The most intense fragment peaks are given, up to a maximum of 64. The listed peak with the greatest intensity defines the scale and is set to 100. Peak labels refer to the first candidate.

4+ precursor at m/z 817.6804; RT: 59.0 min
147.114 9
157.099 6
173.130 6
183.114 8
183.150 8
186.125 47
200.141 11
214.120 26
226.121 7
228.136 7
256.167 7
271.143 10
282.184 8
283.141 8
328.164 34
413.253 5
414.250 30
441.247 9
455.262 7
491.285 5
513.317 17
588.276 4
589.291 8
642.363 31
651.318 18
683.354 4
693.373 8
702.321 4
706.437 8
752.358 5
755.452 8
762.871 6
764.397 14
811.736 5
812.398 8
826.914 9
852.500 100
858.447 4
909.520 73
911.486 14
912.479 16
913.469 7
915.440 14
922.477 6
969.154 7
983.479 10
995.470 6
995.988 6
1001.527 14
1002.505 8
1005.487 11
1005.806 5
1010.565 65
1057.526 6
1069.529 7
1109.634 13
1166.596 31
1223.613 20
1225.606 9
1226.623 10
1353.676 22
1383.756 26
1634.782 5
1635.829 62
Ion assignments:
| m/z | ion |
|---|---|
| 414.250 | y4+ |
| 513.317 | y5+ +V |
| 642.363 | y6+ +E |
| 755.452 | y7+ +I |
| 852.500 | y8+ +P |
| 909.520 | y9+ +G |
| 455.262 | y9++ |
| 1010.565 | y10+ +T |
| 1109.634 | y11+ +V |
| 214.120 | b2+ +(cam)-GV |
| 328.164 | b3+ +N |
| 441.247 | b4+ +I |
| 683.354 | b8+ |
| 915.440 | b10-H2O+ |
| 186.125 | a2+ |
| 413.253 | a4+ |
| 200.141 | int(NI-CO) |
| 226.121 | int(PQ) |
| 228.136 | int(NI) |
| 282.184 | int(PLA) |
| 283.141 | int(GPQ) |
Top candidate: (cam)-GVNIGGAGSYIYEKPLAEGPQVTGPIEVPAAR, 0.35; alternatively something else, 0.65
Neutral mass: 3266.692 Da

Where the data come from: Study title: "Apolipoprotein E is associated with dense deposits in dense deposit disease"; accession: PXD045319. Taxonomy: Homo sapiens. Conditions of this sample: material: laser-microdissected glomeruli (FFPE kidney biopsy); clinical group: C3 glomerulonephritis. The digestion used trypsin.